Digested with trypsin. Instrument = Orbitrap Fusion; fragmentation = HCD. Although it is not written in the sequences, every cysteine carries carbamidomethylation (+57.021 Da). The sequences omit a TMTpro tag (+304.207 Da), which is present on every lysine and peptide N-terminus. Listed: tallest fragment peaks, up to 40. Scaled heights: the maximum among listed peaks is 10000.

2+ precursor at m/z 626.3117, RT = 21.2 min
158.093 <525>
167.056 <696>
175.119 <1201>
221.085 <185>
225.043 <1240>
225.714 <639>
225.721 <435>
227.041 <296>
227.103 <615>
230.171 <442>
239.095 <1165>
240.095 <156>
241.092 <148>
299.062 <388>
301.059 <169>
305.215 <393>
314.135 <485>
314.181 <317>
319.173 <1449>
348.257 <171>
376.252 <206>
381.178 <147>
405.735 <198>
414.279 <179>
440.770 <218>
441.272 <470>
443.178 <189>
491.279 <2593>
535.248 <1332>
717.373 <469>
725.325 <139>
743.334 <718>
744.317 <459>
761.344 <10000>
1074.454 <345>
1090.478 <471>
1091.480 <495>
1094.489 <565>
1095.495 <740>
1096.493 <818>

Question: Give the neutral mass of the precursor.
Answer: It comes to 1250.609 Da, via (m/z − 1.00728) × 2.

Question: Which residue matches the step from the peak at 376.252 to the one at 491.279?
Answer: The residue matching the gap of 115.027 is aspartate (D), residue mass 115.027.

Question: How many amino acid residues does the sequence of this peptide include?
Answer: 9 residues long.

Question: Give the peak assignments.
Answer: {"175.119": "y1 +R", "319.173": "y3 +GS", "535.248": "y5 +SE", "761.344": "y7 +PE", "381.178": "y7(2+)", "376.252": "b1 +A", "491.279": "b2 +D", "717.373": "b4 +PE", "158.093": "y1-17", "743.334": "y7-18", "744.317": "y7-17", "348.257": "a1", "227.103": "int. PE", "314.135": "int. PES", "443.178": "int. PESE", "305.215": "whole tag"}

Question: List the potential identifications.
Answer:
* ADPESEGSR [0.98]

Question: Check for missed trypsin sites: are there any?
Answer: Zero.